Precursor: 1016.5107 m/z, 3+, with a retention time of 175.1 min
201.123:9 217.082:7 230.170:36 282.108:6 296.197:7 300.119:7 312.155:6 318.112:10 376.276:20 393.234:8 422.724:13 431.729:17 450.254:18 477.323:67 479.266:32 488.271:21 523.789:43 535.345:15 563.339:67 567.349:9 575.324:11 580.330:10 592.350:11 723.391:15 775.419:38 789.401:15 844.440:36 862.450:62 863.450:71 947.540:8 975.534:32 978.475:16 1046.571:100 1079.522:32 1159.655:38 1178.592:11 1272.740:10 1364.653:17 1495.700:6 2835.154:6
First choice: (+229.16)-YGLPDSLAILSEMGEVTDGM(+15.99)MDTK(+229.16) - tentative; or (+229.16)-YGLPDSLAILSEM(+15.99)GEVTDGMMDTK(+229.16) - doubtful
These differ only in where the modification sits.
Measured neutral mass: 3046.510 Da
Ions assigned, taking the likeliest candidate: internal-SL = 201.123; internal-SE = 217.082; intact tag = 230.170; internal-PDS-H2O = 282.108; internal-PDS = 300.119; internal-EMG = 318.112; y1+ = 376.276; b1+ = 393.234; b2+ = 450.254; y2+ = 477.323; a3+ = 535.345; b3+ = 563.339; y3-NH3+ = 575.324; y3+ = 592.350; y4+ = 723.391; b5+ = 775.419; b6-H2O+ = 844.440; b6+ = 862.450; y6-CH4SO+ = 863.450; a7+ = 947.540; b7+ = 975.534; y7-CH4SO+ = 978.475; b8+ = 1046.571; y8-CH4SO+ = 1079.522; b9+ = 1159.655; y9-CH4SO+ = 1178.592; b10+ = 1272.740; y11-CH4SO+ = 1364.653; y12-CH4SO+ = 1495.700

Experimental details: Organism(s): Homo sapiens. Conditions of this sample: material: lung tissue; clinical group: never-smoker lung adenocarcinoma without EGFR or ALK alteration; extract: tryptic peptides, high-pH reversed-phase fraction, global proteome; fraction: 19. The peptides come from proteins digested with trypsin. Measured on Q Exactive (HCD).